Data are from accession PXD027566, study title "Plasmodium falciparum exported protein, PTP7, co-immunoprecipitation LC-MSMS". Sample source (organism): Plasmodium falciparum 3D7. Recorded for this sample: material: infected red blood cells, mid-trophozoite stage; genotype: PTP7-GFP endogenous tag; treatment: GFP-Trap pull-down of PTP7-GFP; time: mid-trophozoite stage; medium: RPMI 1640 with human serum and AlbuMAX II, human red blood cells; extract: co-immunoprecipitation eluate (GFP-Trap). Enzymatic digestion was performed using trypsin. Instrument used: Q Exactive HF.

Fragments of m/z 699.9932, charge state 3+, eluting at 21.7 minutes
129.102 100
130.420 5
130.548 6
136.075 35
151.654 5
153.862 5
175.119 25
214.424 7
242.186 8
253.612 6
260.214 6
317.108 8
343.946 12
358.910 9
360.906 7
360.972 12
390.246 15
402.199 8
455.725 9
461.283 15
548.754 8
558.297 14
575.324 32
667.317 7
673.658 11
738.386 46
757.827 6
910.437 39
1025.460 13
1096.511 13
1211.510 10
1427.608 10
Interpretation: LKDSNIDTDADGDYNASKR (almost certain)
Mods: none
Elemental formula: C85H136N26O36
Explained intensity: 59%
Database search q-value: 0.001
Protein: V-type proton ATPase subunit D, putative (PF3D7_1341900, Q8IDS0)
Position in protein: 214-232
Stretches of unproven order: L1-K2, D3-N5, D7-T8, G12-D13, S17-K18
Peak annotations:
129.102 100 ?
130.420 5 ?
130.548 6 ?
136.075 35 imm Y
151.654 5 ?
153.862 5 ?
175.119 25 y(1)
214.424 7 ?
242.186 8 b(2)
253.612 6 ?
260.214 6 ?
317.108 8 internal DSN
343.946 12 ?
358.910 9 ?
360.906 7 ?
360.972 12 ?
390.246 15 y(3)
402.199 8 ?
455.725 9 y(8)^2
461.283 15 y(4)
548.754 8 y(10)^2
558.297 14 b(5)
575.324 32 y(5)
667.317 7 ?
673.658 11 ?
738.386 46 y(6)
757.827 6 ?
910.437 39 y(8)
1025.460 13 y(9)
1096.511 13 y(10)
1211.510 10 y(11)
1427.608 10 y(13)